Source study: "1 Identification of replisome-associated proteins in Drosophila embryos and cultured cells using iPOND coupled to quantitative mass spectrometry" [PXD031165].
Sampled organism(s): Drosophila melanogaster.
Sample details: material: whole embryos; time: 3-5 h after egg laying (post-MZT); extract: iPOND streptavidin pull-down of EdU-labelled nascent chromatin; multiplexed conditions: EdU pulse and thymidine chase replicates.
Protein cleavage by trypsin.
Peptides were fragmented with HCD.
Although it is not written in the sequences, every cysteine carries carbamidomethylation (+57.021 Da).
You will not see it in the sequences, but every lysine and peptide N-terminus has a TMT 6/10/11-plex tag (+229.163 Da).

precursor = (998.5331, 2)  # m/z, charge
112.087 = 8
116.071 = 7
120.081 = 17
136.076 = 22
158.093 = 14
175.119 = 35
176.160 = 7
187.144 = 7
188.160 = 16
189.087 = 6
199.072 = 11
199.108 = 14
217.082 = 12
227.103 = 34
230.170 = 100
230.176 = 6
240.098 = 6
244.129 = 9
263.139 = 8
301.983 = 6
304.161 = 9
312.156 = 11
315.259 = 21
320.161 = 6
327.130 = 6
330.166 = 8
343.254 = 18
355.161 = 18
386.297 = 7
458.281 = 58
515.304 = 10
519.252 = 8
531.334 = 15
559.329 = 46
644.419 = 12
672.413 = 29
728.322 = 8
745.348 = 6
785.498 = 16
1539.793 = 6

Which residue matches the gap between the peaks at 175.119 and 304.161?
Gap 129.042: glutamate (E), residue mass 129.043.

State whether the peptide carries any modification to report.
None.

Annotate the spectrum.
y1 +R at 175.12, y2 +E at 304.16, y4 +QS at 519.25, y6 +PE at 745.35, b1 +L at 343.25, b2 +D at 458.28, b3 +T at 559.33, b4 +I at 672.41, b5 +L at 785.50, y1-NH3 at 158.09, y6-NH3 at 728.32, a1 at 315.26, a3 at 531.33, a4 at 644.42, int(DT-CO) at 189.09, int(DT-H2O) at 199.07, int(PE-CO) at 199.11, int(DT) at 217.08, int(PE) at 227.10, int(YV) at 263.14, int(DTI-H2O) at 312.16, int(YVG) at 320.16, int(DTI) at 330.17, int(PEQ) at 355.16, imm(R-NH3) at 112.09, imm(F) at 120.08, imm(Y) at 136.08, tag ion at 230.17

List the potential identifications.
LDTILYVGFPEQSER
Assignment confidence: high

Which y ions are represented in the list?
y1, y2, y4 and y6.

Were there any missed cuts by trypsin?
No, none.

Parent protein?
Smallminded, isoform A (smid, Q9VS62), residues 823 to 837.